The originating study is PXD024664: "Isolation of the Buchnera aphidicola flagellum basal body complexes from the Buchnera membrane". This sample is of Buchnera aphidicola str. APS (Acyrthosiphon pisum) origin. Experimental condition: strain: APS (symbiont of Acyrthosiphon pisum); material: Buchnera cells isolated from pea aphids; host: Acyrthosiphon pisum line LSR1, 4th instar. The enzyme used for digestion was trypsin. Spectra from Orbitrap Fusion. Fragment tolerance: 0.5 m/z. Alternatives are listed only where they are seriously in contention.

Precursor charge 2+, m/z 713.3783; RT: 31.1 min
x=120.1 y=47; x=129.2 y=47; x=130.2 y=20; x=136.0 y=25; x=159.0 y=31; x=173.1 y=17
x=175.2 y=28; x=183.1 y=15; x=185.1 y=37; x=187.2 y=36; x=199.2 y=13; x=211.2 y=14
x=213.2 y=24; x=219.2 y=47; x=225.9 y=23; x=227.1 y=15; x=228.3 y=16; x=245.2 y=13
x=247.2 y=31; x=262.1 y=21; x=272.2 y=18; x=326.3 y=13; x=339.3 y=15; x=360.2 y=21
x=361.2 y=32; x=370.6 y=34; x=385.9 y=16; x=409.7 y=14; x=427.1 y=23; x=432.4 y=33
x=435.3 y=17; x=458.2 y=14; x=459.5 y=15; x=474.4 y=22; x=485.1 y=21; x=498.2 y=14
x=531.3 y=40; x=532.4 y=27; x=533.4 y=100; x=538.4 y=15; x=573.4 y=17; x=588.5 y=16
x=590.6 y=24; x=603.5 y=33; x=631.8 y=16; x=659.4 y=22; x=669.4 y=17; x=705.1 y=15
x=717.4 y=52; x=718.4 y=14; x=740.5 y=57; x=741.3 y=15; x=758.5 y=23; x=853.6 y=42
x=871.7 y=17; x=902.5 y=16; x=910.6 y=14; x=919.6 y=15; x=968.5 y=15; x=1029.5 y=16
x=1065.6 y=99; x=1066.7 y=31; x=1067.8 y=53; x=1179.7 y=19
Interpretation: VFNPDIHELVSR 99%
Modified residues: none | Precursor error: +0.6 ppm | Intensity explained: 44% | Precursor neutral mass: 1424.742 Da | Order taken from the database: V1-F2, L9-V10
Peaks accounted for: 533.4 [y9(2+) or b9(2+)], 1065.6 [y9], 740.5 [y6], 219.2 [a2], 120.1 [imm(F)], 853.6 [y7], 603.5 [y5], 361.2 [b3 or y3], 1066.7 [y9 13C], 247.2 [b2], 175.2 [y1], 590.6 [y10(2+)], 474.4 [y4], 262.1 [y2], 485.1 [y8(2+)], 1179.7 [y10], 669.4 [b6-NH3], 573.4 [b5], 968.5 [y8], 741.3 [y6 13C], 458.2 [b4], 245.2 [y2-NH3]